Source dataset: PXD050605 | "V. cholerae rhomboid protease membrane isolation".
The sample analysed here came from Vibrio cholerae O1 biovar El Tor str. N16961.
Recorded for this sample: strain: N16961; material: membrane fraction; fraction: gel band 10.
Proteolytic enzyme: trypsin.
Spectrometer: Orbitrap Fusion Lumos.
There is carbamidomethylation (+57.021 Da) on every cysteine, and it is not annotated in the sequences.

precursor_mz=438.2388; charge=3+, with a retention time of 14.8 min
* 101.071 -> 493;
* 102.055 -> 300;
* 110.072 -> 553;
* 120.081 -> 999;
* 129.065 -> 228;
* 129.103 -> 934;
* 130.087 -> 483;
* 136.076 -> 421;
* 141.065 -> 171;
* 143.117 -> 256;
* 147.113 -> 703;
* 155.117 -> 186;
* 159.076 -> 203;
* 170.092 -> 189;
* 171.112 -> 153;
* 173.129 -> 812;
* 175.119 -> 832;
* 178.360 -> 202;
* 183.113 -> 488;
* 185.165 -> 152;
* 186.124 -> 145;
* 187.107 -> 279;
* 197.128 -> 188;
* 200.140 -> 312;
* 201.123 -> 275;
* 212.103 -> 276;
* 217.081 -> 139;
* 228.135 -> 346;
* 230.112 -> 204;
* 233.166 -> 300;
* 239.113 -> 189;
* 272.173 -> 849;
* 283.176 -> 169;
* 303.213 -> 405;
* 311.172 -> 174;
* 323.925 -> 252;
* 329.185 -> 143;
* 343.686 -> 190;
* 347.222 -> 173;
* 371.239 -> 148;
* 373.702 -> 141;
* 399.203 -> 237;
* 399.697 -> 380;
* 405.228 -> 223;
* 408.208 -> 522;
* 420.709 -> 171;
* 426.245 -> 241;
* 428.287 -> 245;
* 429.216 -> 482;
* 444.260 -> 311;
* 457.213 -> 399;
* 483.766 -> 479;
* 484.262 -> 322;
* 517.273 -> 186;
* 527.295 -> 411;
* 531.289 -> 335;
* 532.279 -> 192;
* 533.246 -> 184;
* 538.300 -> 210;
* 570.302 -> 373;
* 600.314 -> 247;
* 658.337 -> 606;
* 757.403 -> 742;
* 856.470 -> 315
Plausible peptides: {"GATVQVVMTHAAK": "99%"}
Mods: none | Calculated monoisotopic mass: 1311.6969 Da | Mass error: -1.8 ppm | Matched intensity: 37% | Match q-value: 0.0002 | Precursor neutral mass: 1311.695 Da | Stretches of unproven order: G1-A2, H10-A12
Peak identities:
- y1, 147.113
- y4, 426.245
- y5, 527.295
- y6, 658.337
- y7, 757.403
- y8, 856.470
- b2, 129.065
- b3, 230.112
- b4, 329.185
- y1-18, 129.103
- y1-17, 130.087
- y2-18, 200.140
- y2-17, 201.123
- y9-18^2+, 483.766
- y9-17^2+, 484.262
- b3-18, 212.103
- b4-18, 311.172
- b6-18, 538.300
- a2, 101.071
- Imm-H, 110.072
Probable second peptide in the scan: GRQDLPLSPTAR (3+), giving y1 175.119, y4 444.260, b4 457.213, y5 531.289, b5 570.302